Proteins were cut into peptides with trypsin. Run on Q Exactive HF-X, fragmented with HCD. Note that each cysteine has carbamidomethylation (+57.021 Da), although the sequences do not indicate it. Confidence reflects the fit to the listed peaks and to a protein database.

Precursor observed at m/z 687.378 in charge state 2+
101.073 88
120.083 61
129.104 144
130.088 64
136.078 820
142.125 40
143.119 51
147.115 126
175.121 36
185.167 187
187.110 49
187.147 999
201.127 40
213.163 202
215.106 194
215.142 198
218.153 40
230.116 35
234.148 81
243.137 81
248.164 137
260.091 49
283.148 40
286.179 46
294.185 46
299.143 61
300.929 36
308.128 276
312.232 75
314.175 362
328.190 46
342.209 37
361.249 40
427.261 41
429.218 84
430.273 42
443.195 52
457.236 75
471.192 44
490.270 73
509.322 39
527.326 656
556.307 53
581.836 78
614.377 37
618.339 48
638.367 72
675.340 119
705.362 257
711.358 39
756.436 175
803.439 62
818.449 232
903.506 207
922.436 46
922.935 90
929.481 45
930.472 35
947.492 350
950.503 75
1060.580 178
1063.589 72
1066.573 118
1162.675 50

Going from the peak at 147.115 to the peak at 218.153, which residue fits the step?
Here the gap is 71.038, a match for alanine (A) with its residue mass of 71.037.

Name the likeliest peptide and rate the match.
{"VDVIELSQSNAAK": "99%"}

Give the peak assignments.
{"101.073": "immonium Q", "129.104": "y1-H2O", "130.088": "y1-NH3", "147.115": "y1", "187.110": "a2", "201.127": "y2-NH3", "215.106": "b2", "218.153": "y2", "286.179": "a3", "314.175": "b3", "328.190": "internal-DVI", "342.209": "internal-VIE", "427.261": "b4", "457.236": "internal-DVIE", "490.270": "y5", "556.307": "b5", "705.362": "y7", "818.449": "y8", "929.481": "y9-H2O", "930.472": "y9-NH3", "947.492": "y9", "1060.580": "y10"}
Probably mixed in: SGYYFTQPPVSK, 2+, precursor 687.35. Ions: y2 234.148, b3 308.128, y4 430.273, b4 471.192, y5 527.326, y7 756.436, y8 903.506, y9 1066.573